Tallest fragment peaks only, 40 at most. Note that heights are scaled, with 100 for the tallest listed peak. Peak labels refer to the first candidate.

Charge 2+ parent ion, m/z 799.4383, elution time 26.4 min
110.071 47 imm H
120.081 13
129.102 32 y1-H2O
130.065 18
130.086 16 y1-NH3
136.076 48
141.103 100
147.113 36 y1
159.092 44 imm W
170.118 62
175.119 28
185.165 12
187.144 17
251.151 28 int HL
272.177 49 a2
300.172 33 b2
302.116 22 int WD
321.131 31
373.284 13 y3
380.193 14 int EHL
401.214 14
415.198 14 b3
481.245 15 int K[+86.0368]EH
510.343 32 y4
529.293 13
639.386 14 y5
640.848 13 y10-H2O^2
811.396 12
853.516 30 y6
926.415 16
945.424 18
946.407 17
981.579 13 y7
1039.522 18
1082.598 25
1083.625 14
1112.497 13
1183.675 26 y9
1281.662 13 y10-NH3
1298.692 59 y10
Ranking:
- IWDTTQK[+86.0368]EHLLK (confidence 90%)
PTMs: hydroxyisobutyrylation on K7 | Precursor mass error: +6.8 ppm | Bonds covered: 8 of 11 | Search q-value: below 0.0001 | Protein match: WD repeat-containing protein 1 (Wdr1, O88342) | Position in protein: 84-95

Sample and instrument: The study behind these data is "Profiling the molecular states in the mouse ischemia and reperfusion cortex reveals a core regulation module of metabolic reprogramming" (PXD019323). Sample species: Mus musculus. Proteolysis: trypsin. The mass spectrometer used was Q Exactive Plus, with HCD as the fragmentation method.